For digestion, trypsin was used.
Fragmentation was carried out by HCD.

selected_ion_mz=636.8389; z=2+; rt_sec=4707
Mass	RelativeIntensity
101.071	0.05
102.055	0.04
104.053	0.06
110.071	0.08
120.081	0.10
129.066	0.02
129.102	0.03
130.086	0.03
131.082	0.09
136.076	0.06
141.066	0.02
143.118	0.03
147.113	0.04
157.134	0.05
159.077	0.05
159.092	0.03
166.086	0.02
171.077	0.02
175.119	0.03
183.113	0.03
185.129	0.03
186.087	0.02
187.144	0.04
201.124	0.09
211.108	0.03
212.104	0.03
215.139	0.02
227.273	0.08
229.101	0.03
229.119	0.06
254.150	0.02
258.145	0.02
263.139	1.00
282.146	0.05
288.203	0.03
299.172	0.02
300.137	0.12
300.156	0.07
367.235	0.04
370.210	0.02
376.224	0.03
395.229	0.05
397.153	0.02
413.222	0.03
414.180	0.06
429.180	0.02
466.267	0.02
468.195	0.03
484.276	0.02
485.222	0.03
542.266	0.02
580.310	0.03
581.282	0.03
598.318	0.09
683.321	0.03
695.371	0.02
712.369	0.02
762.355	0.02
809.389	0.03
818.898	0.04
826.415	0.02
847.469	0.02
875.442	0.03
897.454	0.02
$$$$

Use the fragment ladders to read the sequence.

Precursor at m/z 636.8389 and 2+, hence neutral mass 1271.663 Da.

Beginning at water plus a proton (19.018), read the y ions from the C-terminus:
y1 166.086: +147.068 = F
y2 263.139: +97.053 = P
y3 376.224: +113.085 = L/I
The gap from the last y ion to the whole peptide (MH+) is 896.45, which corresponds to an unassigned stretch

From a start of one proton (1.007), the b ions read from the N-terminal end:
b2 229.119: +228.112 = a gap consistent with D + L/I, or E + V, or M + P
b3 300.156: +71.037 = A
b5 484.276: +184.120 = a gap consistent with A + L/I
b6 598.318: +114.042 = N
b7 695.371: +97.053 = P
b8 826.415: +131.044 = M
b9 897.454: +71.039 = A
From the last b ion to the whole peptide (MH+ - H2O): 357.21 = an unassigned stretch

Putting the steps together: <228.112>A<184.120>NPMALPF. This is not a full sequence. I and L are not distinguished.

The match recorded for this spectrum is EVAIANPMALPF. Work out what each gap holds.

EV accounts for the 228.112 gap (calc. 228.111).
IA accounts for the 184.120 gap (calc. 184.121).
Peptide mass: 1271.658 Da (calculated).

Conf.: 99%
Explained peaks: y1+ (166.086); y2+ (263.139); y3+ (376.224); b2+ (229.119); b3+ (300.156); b5+ (484.276); b6+ (598.318); b7+ (695.371); b8+ (826.415); b9+ (897.454); b2-H2O+ (211.108); b3-H2O+ (282.146); b4-H2O+ (395.229); b5-H2O+ (466.267); b6-H2O+ (580.310); b8-NH3+ (809.389); a1+ (102.055); a2+ (201.124); int(AI-CO) (157.134); int(AI) (185.129); int(AN) (186.087); int(NP) (212.104); int(PM) (229.101); int(IAN) (299.172); int(PMA) (300.137); int(AIAN) (370.210); int(PMAL) (413.222); int(ANPM) (414.180); immonium M (104.053); immonium F (120.081)